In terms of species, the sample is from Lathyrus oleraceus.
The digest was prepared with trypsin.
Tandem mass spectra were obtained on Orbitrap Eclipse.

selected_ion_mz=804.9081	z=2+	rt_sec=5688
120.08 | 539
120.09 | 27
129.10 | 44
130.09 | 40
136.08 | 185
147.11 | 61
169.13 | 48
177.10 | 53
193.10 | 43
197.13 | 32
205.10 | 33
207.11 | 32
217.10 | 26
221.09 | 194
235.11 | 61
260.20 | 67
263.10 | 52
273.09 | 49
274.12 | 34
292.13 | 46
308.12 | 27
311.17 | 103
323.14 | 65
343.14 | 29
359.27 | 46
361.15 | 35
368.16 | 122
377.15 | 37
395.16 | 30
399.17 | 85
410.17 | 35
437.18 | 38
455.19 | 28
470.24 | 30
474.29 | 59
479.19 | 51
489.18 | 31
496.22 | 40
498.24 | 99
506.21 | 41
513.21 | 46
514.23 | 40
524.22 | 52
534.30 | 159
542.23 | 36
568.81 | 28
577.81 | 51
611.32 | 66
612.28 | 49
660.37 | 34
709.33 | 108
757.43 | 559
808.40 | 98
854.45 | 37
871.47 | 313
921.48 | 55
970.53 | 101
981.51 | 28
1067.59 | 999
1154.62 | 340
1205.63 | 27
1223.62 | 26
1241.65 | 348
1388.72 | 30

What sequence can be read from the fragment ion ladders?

The precursor appears at m/z 804.9081 with charge 2+; its neutral mass is 1607.802 Da.

y series (read from the C-terminus; start 19.018, water plus a proton):
y1 147.11: +128.09 = K
y2 260.20: +113.09 = L/I
y3 359.27: +99.07 = V
y4 474.29: +115.02 = D
y5 660.37: +186.08 = W
y6 757.43: +97.06 = P
y7 871.47: +114.04 = N
y8 970.53: +99.06 = V
y9 1067.59: +97.06 = P
y10 1154.62: +87.03 = S
y11 1241.65: +87.03 = S
y12 1388.72: +147.07 = F
Delta mass, final y ion to intact peptide (MH+): 220.09 = tentatively G + Y, order unknown

b ladder as read from the N-terminus, with a proton (1.007) as the base:
b2 221.09: +220.08 = tentatively G + Y, order unknown
b3 368.16: +147.07 = F
b4 455.19: +87.03 = S
b5 542.23: +87.04 = S

These singly charged ions give only part of the sequence: [220.08]FSSPVNPWDVLK. L is written for L/I.

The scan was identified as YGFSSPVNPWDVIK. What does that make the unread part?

- YG: calculated 220.085, observed 220.08
The peptide's calculated mass is 1607.798 Da.

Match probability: 0.99
Fragment ions: {"immonium F": 120.08, "y1-H2O": 129.10, "y1-NH3": 130.09, "immonium Y": 136.08, "y1": 147.11, "internal PV-CO": 169.13, "internal GF-CO": 177.10, "a2": 193.10, "internal PV": 197.13, "internal GF": 205.10, "internal FS-CO": 207.11, "internal FS-H2O": 217.10, "b2": 221.09, "internal FS": 235.11, "y2": 260.20, "internal GFS-H2O": 274.12, "internal GFS": 292.13, "internal PVN": 311.17, "y3": 359.27, "b3": 368.16, "internal PWD": 399.17, "b4-H2O": 437.18, "b4": 455.19, "y4": 474.29, "internal PWDV": 498.24, "internal NPWD": 513.21, "a5": 514.23, "b5-H2O": 524.22, "y9++": 534.30, "b5": 542.23, "y10-H2O++": 568.81, "y10++": 577.81, "internal PWDVI": 611.32, "y5": 660.37, "internal PVNPWD": 709.33, "y6": 757.43, "y7-NH3": 854.45, "y7": 871.47, "y8": 970.53, "y9": 1067.59, "y10": 1154.62, "y11": 1241.65, "y12": 1388.72}